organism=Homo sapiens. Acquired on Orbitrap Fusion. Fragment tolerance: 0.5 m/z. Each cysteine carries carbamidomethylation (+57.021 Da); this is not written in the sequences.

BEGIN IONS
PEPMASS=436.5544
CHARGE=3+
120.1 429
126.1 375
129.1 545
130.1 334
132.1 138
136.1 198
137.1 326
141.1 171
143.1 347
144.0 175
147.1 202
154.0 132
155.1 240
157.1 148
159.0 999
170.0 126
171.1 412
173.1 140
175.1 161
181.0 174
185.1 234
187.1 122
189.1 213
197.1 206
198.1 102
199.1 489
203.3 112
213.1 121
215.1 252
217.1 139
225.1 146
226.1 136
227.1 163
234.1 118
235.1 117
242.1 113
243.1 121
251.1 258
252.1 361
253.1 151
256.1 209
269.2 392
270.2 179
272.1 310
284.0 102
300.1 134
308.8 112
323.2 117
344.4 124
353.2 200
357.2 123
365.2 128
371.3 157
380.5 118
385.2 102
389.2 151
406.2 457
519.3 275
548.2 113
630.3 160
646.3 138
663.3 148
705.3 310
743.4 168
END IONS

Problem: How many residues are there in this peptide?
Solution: The peptide has 11 residues.

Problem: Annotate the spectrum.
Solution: 155.1 y1 +K(+8.01); 269.2 y2 +N; 406.2 y3 +H; 519.3 y4 +L; 705.3 y5 +W; 353.2 y5++; 137.1 y1-H2O; 251.1 y2-H2O; 252.1 y2-NH3; 389.2 y3-NH3; 199.1 b2-H2O; 189.1 a2; 159.0 immonium W

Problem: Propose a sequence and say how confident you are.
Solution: ESDTGLWLHNK(+8.01) (almost certain, 99%)

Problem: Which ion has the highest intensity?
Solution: The peak at m/z 159.0 is assigned to immonium W, which represents the immonium ion of tryptophan.